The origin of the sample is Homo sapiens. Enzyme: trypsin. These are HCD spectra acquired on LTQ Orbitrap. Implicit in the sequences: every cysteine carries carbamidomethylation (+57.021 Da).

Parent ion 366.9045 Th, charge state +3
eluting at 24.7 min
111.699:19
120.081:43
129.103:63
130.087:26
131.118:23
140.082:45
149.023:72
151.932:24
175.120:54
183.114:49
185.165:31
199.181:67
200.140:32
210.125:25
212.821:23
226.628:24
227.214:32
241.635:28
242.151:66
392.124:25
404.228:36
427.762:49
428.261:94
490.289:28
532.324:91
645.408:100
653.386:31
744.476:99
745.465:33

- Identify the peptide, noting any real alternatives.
  LLQVLKQTR, probability 99%

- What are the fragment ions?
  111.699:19 unknown
120.081:43 unknown
129.103:63 unknown
130.087:26 unknown
131.118:23 unknown
140.082:45 unknown
149.023:72 unknown
151.932:24 unknown
175.120:54 y1
183.114:49 unknown
185.165:31 unknown
199.181:67 a2
200.140:32 unknown
210.125:25 unknown
212.821:23 unknown
226.628:24 unknown
227.214:32 unknown
241.635:28 unknown
242.151:66 int(LQ)
392.124:25 unknown
404.228:36 y3
427.762:49 y7-H2O++
428.261:94 y7-NH3++
490.289:28 unknown
532.324:91 y4
645.408:100 y5
653.386:31 unknown
744.476:99 y6
745.465:33 unknown

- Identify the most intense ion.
  m/z 645.408: y5, the last 5 residues (LKQTR), charge 1+.

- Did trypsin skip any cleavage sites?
  1, after K6.

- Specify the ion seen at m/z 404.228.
  The ion at m/z 404.228 is y3, corresponding to the last 3 residues (QTR), charge 1+.

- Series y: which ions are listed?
  y1, y3, y4, y5 and y6.